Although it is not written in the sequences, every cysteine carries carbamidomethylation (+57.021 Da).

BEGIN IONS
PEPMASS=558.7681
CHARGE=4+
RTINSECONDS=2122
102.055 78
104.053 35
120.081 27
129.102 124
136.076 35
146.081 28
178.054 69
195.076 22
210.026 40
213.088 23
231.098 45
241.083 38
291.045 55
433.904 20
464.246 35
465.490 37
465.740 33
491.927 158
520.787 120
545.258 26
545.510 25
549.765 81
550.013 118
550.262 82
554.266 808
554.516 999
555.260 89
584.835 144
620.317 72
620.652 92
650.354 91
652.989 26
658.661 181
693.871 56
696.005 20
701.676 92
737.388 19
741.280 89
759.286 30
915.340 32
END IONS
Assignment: EEDNRDSSMKLSFRARAYG
Match probability: 99%
PTMs: none
Molecular formula: C92H146N30O33S
Calculated monoisotopic mass: 2231.0389 Da
Precursor error: +2.0 ppm
Share of listed intensity explained: 80%
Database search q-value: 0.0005
Protein: Chromogranin-A (CHGA, P10645)
Location: 364-382
Taxon: Homo sapiens
Stretches of unproven order: N4-D6, S12-G19
Labelled peaks: 464.246 [y8^2], 520.787 [y9^2], 584.835 [y10^2], 650.354 [y11^2], 433.904 [y11^3], 693.871 [y12^2], 737.388 [y13^2], 491.927 [y13^3], 620.317 [y16^3], 465.490 [y16^4], 658.661 [y17^3], 701.676 [y18^3], 759.286 [b6], 241.083 [b2-H2O], 741.280 [b6-H2O], 915.340 [b8-H2O], 102.055 [a1], 231.098 [a2], 554.266 [prec-H2O^4], 554.516 [prec-NH3^4], 104.053 [imm(M)], 120.081 [imm(F)], 136.076 [imm(Y)], 465.740 [y16^4 M+1], 620.652 [y16^3 M+1]

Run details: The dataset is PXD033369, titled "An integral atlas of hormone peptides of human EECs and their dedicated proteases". The sample was taken from Homo sapiens. Human ileum-derived organoids with doxycycline-inducible NEUROG3 were differentiated into enteroendocrine cells to study prohormone processing. CRISPR-Cas9 knockouts of hormone-processing proteases (PCSK1, PCSK2, PCSK1/PCSK2, CPE, CPB1 and others) were compared with parental and wild-type sibling clones by peptidomics of intracellular lysates and stimulated secretomes, in technical triplicates. No protease was added before measurement. What were the spectra measured on? Orbitrap Exploris 480.